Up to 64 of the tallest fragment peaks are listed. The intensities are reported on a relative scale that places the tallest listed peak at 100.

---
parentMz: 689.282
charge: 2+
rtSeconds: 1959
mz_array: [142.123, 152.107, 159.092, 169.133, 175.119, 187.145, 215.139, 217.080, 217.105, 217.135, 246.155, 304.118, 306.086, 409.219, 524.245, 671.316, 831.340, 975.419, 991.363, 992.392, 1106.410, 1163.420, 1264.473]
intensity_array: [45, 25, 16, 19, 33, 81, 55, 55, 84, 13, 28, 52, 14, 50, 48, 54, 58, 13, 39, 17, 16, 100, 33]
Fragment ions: 175.12 y1 +R; 246.16 y2 +A; 409.22 y3 +Y; 524.25 y4 +D; 671.32 y5 +F; 831.34 y6 +C[Carbamidomethyl]; 991.36 y7 +C[Carbamidomethyl]; 1106.41 y8 +D; 1163.42 y9 +G; 1264.47 y10 +T; 215.14 b2 +LT; 187.15 a2
Best hit: LTGDC[Carbamidomethyl]C[Carbamidomethyl]FDYAR - 99%
Modifications: carbamidomethylation on C5 and carbamidomethylation on C6; Formula: C57H84N16O20S2; Calculated mass: 1376.5489 Da; Cleavages seen: 10 of 10; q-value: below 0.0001; Protein match: Somatomedin-B and thrombospondin type-1 domain-containing protein (SBSPON, Q32L50); Species: Bos taurus

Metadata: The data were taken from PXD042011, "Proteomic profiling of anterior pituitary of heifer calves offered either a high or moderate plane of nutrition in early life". Derived from Bos taurus. Experimental condition: material: anterior pituitary; time: 21 weeks of age. Proteolytic enzyme: trypsin. MS/MS on Q Exactive HF, fragmentation by HCD.